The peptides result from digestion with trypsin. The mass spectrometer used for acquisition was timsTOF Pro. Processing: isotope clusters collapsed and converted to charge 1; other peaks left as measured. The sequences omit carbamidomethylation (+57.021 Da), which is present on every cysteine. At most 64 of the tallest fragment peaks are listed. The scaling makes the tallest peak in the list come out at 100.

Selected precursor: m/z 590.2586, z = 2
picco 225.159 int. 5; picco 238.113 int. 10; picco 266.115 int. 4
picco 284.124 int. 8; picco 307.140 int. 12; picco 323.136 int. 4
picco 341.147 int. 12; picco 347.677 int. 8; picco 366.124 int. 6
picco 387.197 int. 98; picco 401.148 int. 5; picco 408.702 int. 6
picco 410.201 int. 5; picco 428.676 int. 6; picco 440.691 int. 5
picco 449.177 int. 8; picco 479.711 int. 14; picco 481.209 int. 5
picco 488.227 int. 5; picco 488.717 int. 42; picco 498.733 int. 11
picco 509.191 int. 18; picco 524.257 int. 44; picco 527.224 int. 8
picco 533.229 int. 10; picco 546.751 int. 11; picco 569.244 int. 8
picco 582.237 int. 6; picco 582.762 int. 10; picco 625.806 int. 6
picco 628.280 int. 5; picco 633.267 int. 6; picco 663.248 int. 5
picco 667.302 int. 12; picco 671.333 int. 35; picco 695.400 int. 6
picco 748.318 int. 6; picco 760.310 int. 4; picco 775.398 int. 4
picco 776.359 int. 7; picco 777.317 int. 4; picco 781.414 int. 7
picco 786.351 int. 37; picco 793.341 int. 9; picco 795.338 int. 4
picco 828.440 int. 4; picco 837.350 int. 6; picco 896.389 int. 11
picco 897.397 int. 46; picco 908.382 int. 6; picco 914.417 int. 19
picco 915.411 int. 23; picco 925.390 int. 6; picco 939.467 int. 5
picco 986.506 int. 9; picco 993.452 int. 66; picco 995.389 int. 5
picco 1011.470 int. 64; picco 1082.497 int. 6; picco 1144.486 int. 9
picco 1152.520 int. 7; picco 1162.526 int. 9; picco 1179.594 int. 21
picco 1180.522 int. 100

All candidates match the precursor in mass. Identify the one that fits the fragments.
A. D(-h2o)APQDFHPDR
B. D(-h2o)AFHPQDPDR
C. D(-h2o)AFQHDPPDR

Option A. The counts of b and y ions that match are 10 for A, 4 for B and 4 for C.

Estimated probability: 0.90
Fragment assignments: 266.12 b3, 341.15 internal PQD, 387.20 y3, 509.19 b5, 524.26 y4, 671.33 y5, 786.35 y6, 793.34 b7, 896.39 y7-H2O, 897.40 y7-NH3, 914.42 y7, 993.45 y8-H2O, 1011.47 y8, 1082.50 y9